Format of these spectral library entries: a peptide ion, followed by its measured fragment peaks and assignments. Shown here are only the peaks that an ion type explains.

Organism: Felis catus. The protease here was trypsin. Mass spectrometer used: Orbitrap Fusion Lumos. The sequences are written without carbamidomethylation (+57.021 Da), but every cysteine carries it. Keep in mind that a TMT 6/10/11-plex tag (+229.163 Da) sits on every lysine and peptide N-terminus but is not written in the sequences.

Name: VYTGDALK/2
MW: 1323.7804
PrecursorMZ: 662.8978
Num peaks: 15
136.075 106 Y immonium
230.170 999 whole tag
301.245 187 a1
329.239 430 b1
376.276 571 y1
489.359 130 y2
492.299 145 b2
560.398 376 y3
593.349 100 b3
732.447 106 y5
765.397 432 b5
833.493 178 y6
836.438 190 b6
949.516 100 b7
996.559 513 y7
How sure: 0.99

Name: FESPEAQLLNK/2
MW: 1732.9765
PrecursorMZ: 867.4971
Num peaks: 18
230.170 999 whole tag
349.244 110 a1
376.276 472 y1
377.239 148 b1
478.284 70 a2
490.318 124 y2
506.283 280 b2
565.322 86 a3
593.314 213 b3
603.403 146 y3
819.412 109 b5
858.495 146 precursor-H2O(2+)
915.583 116 y6
1018.508 221 b7
1131.593 158 b8
1141.681 242 y8
1228.712 129 y9
1357.765 76 y10
How sure: 0.99

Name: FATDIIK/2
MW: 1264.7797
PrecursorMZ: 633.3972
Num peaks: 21
120.080 75 F immonium
230.170 999 whole tag
349.243 224 a1
376.275 733 y1
377.238 350 b1
401.204 30 int(ATDI)
420.280 107 a2
448.275 247 b2
489.359 330 y2
521.327 35 a3
549.322 133 b3
602.443 672 y3
624.391 134 precursor-H2O(2+)
664.349 969 b4
717.469 166 y4
749.437 44 a5
777.432 407 b5
818.517 304 y5
872.507 33 b6-H2O
889.553 402 y6
890.518 305 b6
How sure: 0.99